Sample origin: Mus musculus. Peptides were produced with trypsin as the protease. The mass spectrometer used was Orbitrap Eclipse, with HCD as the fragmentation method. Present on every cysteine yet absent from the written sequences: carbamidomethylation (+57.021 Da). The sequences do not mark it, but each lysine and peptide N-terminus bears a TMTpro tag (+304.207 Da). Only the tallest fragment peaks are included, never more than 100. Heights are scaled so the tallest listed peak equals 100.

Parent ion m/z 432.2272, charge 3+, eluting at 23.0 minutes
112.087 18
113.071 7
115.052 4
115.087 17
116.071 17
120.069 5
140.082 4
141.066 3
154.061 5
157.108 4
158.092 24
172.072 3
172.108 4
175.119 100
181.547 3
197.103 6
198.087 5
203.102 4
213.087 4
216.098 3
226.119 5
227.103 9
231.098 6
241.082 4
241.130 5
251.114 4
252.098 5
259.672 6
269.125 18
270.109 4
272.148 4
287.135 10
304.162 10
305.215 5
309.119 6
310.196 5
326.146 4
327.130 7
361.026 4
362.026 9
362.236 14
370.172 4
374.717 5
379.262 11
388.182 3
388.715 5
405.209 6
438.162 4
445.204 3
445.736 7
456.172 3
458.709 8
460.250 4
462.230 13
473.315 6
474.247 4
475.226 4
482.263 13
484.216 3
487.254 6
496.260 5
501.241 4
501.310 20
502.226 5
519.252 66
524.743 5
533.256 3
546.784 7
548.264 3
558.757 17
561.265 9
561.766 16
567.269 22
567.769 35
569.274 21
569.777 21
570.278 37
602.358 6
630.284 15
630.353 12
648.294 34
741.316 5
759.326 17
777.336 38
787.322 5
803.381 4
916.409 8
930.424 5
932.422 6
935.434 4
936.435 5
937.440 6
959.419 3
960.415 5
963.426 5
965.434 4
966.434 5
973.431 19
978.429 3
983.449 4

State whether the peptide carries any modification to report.
No, there is none to report.

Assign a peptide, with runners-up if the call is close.
GREEGGTER [firm, 99%]

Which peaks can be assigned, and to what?
immonium R-NH3 at 112.09, y1-H2O at 157.11, y1-NH3 at 158.09, y1 at 175.12, internal-GGT-H2O at 198.09, internal-TE-CO at 203.10, internal-TE-H2O at 213.09, internal-GGT at 216.10, internal-TE at 231.10, b2²⁺ at 259.67, y2-NH3 at 287.14, y2 at 304.16, intact tag at 305.22, b1 at 362.24, y3-NH3 at 388.18, b4²⁺ at 388.72, y3 at 405.21, y4-NH3 at 445.20, b6²⁺ at 445.74, y8-NH3²⁺ at 458.71, y4 at 462.23, b7-H2O²⁺ at 487.25, b7²⁺ at 496.26, y5-H2O at 501.24, b2-NH3 at 501.31, y5-NH3 at 502.23, y5 at 519.25, y6-H2O at 630.28, b3-NH3 at 630.35, y6 at 648.29, y7-H2O at 759.33, y7 at 777.34, y8-NH3 at 916.41